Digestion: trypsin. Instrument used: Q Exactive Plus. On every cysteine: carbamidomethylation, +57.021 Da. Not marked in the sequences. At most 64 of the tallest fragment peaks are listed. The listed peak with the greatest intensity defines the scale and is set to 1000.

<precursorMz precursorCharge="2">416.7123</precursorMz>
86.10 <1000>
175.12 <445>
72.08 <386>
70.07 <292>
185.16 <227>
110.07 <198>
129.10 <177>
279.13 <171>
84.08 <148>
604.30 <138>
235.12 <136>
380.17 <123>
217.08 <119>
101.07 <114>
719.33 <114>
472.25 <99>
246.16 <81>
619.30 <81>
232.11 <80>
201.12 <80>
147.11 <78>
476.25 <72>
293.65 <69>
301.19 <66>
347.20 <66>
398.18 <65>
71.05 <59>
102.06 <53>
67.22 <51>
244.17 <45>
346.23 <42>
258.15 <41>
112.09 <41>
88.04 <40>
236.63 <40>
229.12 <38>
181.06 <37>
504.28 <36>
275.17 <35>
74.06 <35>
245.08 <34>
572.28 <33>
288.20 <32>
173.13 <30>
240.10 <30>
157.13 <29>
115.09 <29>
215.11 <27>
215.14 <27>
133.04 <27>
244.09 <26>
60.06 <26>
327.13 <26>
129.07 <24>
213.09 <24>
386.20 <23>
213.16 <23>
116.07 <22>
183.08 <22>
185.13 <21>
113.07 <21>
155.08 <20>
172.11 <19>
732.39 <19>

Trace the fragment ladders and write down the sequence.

The 2+ precursor ion, m/z 416.7123, has neutral mass 831.410 Da.

The y series goes from the C-terminus, and its starting value is water plus a proton (19.018):
y1 175.12: +156.10 = R
y2 246.16: +71.04 = A
y3 347.20: +101.04 = T
y4 476.25: +129.05 = E
y5 604.30: +128.05 = Q
y6 719.33: +115.03 = D
Interval from the last y ion to the full peptide (MH+): 113.09 = L/I

Assigned peptide LDQETAR, theoretical mass 831.409 Da. These steps cannot tell L from I.

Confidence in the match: 99%
Matched peaks: 175.12 [y1+], 246.16 [y2+], 347.20 [y3+], 476.25 [y4+], 604.30 [y5+], 719.33 [y6+], 229.12 [b2+], 293.65 [y5-H2O++], 201.12 [a2+], 74.06 [Imm-T], 86.10 [Imm-L/I], 88.04 [Imm-D], 101.07 [Imm-Q], 102.06 [Imm-E], 112.09 [Imm-R-NH3]